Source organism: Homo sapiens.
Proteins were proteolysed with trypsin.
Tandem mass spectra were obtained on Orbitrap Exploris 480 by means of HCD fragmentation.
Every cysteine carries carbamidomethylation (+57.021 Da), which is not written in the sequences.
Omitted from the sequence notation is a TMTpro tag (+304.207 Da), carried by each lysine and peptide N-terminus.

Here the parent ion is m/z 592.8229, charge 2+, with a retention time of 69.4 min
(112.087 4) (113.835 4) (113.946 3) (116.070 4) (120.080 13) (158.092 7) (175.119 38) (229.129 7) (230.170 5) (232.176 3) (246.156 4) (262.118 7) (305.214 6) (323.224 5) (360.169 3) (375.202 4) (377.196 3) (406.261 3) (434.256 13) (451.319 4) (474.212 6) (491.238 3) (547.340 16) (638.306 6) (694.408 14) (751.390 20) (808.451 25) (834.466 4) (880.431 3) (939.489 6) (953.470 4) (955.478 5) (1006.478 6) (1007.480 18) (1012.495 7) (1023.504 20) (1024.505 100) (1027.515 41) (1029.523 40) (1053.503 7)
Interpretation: EIFNMAR, high, 99%
Modified residues: only the fixed ones; Theoretical neutral mass: 1183.6344 Da; Error: -2.7 ppm; Intensity explained: 41%; Observed mass: 1183.631 Da; Order taken from the database: none
Fragment matches: y1 175.119 | y2 246.156 | y3 377.196 | y4 491.238 | y5 638.306 | y6 751.390 | b1 434.256 | b2 547.340 | b3 694.408 | b4 808.451 | b5 939.489 | y1-17 158.092 | y2-17 229.129 | y3-17 360.169 | y4-17 474.212 | a1 406.261 | IFN internal 375.202 | imm R-17 112.087 | imm F 120.080 | cleaved tag 305.214